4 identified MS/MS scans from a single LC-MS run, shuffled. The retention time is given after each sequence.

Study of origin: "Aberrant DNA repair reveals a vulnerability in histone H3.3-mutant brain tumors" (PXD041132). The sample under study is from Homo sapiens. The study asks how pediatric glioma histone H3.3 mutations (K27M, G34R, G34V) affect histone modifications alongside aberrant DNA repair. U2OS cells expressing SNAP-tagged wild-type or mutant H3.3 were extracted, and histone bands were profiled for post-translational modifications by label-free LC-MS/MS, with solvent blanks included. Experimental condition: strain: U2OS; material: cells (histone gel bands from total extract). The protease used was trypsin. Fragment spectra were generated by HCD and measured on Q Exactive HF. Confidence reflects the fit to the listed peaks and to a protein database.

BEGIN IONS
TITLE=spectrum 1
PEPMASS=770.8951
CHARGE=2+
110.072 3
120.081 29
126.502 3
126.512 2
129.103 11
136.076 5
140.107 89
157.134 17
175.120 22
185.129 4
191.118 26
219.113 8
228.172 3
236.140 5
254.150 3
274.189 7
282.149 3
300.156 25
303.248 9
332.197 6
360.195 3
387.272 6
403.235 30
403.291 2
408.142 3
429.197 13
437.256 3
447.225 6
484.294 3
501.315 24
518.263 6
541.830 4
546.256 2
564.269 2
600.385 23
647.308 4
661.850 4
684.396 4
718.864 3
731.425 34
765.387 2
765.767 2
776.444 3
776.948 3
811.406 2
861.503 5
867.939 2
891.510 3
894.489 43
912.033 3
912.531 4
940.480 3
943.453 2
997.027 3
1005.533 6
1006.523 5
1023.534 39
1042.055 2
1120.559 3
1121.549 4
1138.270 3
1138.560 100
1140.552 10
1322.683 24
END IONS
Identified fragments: 175.12 is y1 +R; 274.19 is y2 +V; 387.27 is y3 +L; 501.32 is y4 +N; 600.39 is y5 +V; 731.43 is y6 +M; 894.49 is y7 +Y; 1023.53 is y8 +E; 1138.56 is y9 +D; 1322.68 is y10 +K(+56.03); 661.85 is y10(2+); 219.11 is b2 +AF; 403.24 is b3 +K(+56.03); 518.26 is b4 +D; 647.31 is b5 +E; 484.29 is y4-17; 1120.56 is y9-18; 191.12 is a2; 300.16 is internal-K(+56.03)D; 332.20 is internal-FK(+56.03); 408.14 is internal-DEY; 429.20 is internal-K(+56.03)DE; 447.23 is internal-FK(+56.03)D; 120.08 is imm. F; 136.08 is imm. Y
Ranking:
  AFK(+56.03)DEYMVNLVR (90%)
RT: 60.6 min

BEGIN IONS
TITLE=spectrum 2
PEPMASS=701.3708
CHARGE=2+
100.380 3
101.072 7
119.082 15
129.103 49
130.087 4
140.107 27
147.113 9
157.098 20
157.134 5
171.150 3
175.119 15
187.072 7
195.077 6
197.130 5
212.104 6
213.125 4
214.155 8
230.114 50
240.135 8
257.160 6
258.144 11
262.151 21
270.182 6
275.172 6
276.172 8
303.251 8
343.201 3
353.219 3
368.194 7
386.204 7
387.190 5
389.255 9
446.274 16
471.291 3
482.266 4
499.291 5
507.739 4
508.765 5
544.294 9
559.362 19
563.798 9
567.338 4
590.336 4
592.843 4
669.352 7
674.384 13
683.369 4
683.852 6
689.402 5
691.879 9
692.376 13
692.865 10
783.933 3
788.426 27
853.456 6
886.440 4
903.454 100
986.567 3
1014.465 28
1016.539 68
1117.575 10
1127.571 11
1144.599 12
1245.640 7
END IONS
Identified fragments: 175.12 is y1 +R; 262.15 is y2 +S; 446.27 is y3 +K(+56.03); 559.36 is y4 +L; 674.38 is y5 +D; 788.43 is y6 +N; 903.45 is y7 +D; 1016.54 is y8 +I; 1144.60 is y9 +Q; 1245.64 is y10 +T; 157.10 is b2 +GV; 258.14 is b3 +T; 386.20 is b4 +Q; 499.29 is b5 +I; 1127.57 is y9-17; 563.80 is y9-18(2+); 240.14 is b3-18; 368.19 is b4-18; 482.27 is b5-17; 129.10 is a2; 471.29 is a5; 692.87 is p-17(2+); 212.10 is internal-TQ-18; 230.11 is internal-TQ; 343.20 is internal-TQI; 101.07 is imm. Q
Ranking:
  GVTQIDNDLK(+56.03)SR (90%)
RT: 46.9 min

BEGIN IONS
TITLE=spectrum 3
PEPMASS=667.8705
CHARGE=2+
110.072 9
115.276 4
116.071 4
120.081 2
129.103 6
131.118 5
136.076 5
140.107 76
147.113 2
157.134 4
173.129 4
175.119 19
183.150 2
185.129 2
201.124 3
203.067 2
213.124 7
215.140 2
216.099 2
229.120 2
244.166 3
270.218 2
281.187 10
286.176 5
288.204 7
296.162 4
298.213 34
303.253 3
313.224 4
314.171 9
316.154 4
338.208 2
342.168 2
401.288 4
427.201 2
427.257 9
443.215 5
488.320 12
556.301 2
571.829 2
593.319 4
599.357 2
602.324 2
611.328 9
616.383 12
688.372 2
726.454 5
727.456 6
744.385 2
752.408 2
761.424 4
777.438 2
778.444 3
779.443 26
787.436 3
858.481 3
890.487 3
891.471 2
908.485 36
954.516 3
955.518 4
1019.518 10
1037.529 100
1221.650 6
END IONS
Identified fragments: 175.12 is y1 +R; 288.20 is y2 +I; 401.29 is y3 +L; 488.32 is y4 +S; 616.38 is y5 +Q; 779.44 is y6 +Y; 908.49 is y7 +E; 1037.53 is y8 +E; 1221.65 is y9 +K(+56.03); 611.33 is y9(2+); 298.21 is b2 +LK(+56.03); 427.26 is b3 +E; 556.30 is b4 +E; 599.36 is y5-17; 1019.52 is y8-18; 602.32 is y9-18(2+); 281.19 is b2-17; 270.22 is a2; 173.13 is internal-SL-28; 201.12 is internal-SL; 216.10 is internal-QS; 286.18 is internal-K(+56.03)E-28; 296.16 is internal-K(+56.03)E-18; 314.17 is internal-K(+56.03)E; 443.22 is internal-K(+56.03)EE; 136.08 is imm. Y
Ranking:
  LK(+56.03)EEYQSLIR (90%)
RT: 52.2 min

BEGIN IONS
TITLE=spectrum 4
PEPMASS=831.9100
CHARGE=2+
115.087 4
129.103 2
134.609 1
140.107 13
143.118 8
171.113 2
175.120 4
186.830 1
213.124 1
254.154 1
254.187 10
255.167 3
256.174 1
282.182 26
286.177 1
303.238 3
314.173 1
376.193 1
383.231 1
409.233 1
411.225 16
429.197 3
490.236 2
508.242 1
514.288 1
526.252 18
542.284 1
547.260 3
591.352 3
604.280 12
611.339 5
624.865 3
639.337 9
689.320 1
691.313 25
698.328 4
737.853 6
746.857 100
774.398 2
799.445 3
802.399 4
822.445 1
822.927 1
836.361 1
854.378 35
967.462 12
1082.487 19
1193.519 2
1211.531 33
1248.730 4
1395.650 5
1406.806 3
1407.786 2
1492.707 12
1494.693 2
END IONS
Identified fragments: 175.12 is y1 +R; 376.19 is y4 +GGS; 490.24 is y6 +GG; 547.26 is y7 +G; 604.28 is y8 +G; 691.31 is y9 +S; 854.38 is y10 +Y; 967.46 is y11 +I; 1082.49 is y12 +D; 1211.53 is y13 +E; 1395.65 is y14 +K(+56.03); 698.33 is y14(2+); 1492.71 is y15 +P; 746.86 is y15(2+); 171.11 is b2 +AV; 836.36 is y10-18; 1193.52 is y13-18; 689.32 is y14-18(2+); 737.85 is y15-18(2+); 143.12 is a2; 254.19 is internal-PK(+56.03)-28; 282.18 is internal-PK(+56.03); 286.18 is internal-K(+56.03)E-28; 314.17 is internal-K(+56.03)E; 411.23 is internal-PK(+56.03)E; 429.20 is internal-K(+56.03)ED; 526.25 is internal-PK(+56.03)ED; 542.28 is internal-K(+56.03)EDI; 639.34 is internal-PK(+56.03)EDI; 802.40 is internal-PK(+56.03)EDIY
Ranking:
  AVPK(+56.03)EDIYSGGGGGGSR (90%)
RT: 43.6 min